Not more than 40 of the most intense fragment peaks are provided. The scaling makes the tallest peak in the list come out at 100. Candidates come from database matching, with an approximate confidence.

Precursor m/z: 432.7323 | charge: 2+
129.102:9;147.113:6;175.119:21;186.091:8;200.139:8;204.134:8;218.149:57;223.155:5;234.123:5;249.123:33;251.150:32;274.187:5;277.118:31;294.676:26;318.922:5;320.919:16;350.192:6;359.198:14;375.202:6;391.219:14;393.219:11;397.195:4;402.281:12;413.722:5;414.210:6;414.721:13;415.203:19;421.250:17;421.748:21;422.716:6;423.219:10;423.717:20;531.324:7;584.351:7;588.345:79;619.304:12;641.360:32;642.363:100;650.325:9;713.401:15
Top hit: FEGEKVR (99%)
Chemical formula: C38H61N11O12 | Precursor mass error: -0.1 ppm | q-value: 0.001 | Precursor neutral mass: 863.450 Da | Order taken from the database: none
Identified fragments:
ion	m/z
y1	175.12
a2	249.12
y2	274.19
b2	277.12
y5^2+	294.68
y6-18^2+	350.19
y6^2+	359.20
y3	402.28
y4	531.32
y5	588.35

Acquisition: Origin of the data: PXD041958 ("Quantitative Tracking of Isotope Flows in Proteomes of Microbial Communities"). Experimental condition: organism: acid mine drainage microbial community; material: biofilm; time: time point 0; setting: laboratory bioreactor, 40 °C, aerobic. enzyme=trypsin. The instrument in this experiment was LTQ Orbitrap Velos; ions were fragmented by CID.